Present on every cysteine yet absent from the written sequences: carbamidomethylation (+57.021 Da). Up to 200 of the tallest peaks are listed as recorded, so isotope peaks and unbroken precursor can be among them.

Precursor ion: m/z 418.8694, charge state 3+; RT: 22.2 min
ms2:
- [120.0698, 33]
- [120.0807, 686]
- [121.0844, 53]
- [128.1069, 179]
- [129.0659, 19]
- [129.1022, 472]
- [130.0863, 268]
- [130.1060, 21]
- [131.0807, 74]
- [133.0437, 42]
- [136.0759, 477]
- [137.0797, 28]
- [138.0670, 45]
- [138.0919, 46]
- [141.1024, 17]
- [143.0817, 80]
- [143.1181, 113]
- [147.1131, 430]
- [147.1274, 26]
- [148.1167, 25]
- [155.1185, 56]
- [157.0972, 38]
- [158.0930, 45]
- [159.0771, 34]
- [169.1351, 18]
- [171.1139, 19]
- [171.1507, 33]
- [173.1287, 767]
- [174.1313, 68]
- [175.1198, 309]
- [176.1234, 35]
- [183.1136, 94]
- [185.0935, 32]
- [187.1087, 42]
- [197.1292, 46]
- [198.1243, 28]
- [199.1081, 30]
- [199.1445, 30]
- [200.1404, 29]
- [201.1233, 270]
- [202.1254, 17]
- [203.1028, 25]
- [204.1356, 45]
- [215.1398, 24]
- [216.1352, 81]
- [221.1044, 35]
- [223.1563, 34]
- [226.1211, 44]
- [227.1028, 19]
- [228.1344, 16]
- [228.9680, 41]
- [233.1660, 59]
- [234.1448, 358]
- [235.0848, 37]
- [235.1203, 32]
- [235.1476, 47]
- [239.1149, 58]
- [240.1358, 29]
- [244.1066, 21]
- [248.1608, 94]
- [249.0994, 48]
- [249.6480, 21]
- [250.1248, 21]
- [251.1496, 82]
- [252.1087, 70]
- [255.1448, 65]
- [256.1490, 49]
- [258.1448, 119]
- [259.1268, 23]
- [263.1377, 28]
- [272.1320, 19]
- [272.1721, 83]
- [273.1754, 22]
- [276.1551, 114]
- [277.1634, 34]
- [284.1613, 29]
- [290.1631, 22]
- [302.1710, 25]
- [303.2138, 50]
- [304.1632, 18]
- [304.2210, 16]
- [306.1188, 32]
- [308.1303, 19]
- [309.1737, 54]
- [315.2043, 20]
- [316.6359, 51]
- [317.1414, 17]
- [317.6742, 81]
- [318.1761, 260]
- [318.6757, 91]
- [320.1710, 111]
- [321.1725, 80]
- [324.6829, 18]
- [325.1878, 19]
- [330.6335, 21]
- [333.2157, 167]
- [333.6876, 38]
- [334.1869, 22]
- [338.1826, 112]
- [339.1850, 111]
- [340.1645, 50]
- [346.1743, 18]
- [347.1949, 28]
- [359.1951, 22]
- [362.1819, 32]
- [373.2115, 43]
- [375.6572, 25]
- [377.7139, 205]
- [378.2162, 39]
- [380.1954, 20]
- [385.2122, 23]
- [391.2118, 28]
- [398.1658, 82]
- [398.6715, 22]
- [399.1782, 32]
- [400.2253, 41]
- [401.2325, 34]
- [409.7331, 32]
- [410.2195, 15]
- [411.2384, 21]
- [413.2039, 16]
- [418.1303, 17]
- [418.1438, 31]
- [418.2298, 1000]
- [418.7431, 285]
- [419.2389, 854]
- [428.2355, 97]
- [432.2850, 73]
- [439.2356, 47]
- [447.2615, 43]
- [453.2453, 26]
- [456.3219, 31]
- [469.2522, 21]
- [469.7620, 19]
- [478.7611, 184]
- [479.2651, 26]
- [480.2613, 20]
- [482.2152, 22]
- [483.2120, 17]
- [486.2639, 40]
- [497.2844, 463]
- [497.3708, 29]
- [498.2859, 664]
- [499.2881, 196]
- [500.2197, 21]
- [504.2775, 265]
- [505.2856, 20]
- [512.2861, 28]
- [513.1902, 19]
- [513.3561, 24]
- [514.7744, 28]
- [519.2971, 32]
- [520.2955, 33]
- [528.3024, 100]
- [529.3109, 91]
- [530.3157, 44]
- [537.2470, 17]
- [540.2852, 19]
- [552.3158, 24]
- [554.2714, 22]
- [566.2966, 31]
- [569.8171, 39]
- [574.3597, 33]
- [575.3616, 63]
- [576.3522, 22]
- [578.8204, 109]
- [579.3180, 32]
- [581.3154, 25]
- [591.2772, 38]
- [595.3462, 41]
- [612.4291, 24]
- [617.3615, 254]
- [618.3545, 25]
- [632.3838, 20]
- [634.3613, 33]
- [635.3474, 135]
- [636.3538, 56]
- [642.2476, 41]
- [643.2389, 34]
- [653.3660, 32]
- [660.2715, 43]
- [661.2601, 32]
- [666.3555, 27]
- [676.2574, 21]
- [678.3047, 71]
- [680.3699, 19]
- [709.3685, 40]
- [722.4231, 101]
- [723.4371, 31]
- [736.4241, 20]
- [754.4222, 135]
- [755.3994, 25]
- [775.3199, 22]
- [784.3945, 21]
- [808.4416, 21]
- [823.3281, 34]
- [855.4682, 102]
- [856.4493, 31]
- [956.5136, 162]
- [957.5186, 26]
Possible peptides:
  FNHTCYVVSK (confident, 99%)
PTMs: only the fixed ones; Chemical formula: C56H83N15O16S; Calculated mass: 1253.5863 Da; Share of listed intensity explained: 22%; Bonds covered: 8 of 9; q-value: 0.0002; Residues whose order the peaks leave open: N2-H3
Ion assignments: 147.11 [y1+] | 234.14 [y2+] | 333.22 [y3+] | 432.29 [y4+] | 595.35 [y5+] | 554.27 [y9++] | 399.18 [b3+] | 500.22 [b4+] | 330.63 [b5++] | 823.33 [b6+] | 129.10 [y1-H2O+] | 130.09 [y1-NH3+] | 216.14 [y2-H2O+] | 315.20 [y3-H2O+] | 244.11 [b2-H2O+] | 482.22 [b4-H2O+] | 642.25 [b5-H2O+] | 643.24 [b5-NH3+] | 513.19 [int. NHTC] | 120.08 [Imm-F] | 133.04 [Imm-C(cam)] | 136.08 [Imm-Y] | 121.08 [Imm-F 13C] | 130.11 [y1-H2O+ 13C] | 137.08 [Imm-Y 13C] | 148.12 [y1+ 13C] | 235.15 [y2+ 13C]
Probably mixed in: VTVTTHIGAQTK, charge 3, m/z 419.24; its peaks: 201.12 [b2+] | 248.16 [y2+] | 504.28 [y5+] | 617.36 [y6+] | 754.42 [y7+] | 855.47 [y8+] | 956.51 [y9+]

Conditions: The sample: organism: Metallosphaera javensis; material: whole cells; treatment: none (host monoculture). The sample was digested using trypsin. MS2 spectra: HCD, acquired on Orbitrap Exploris 480.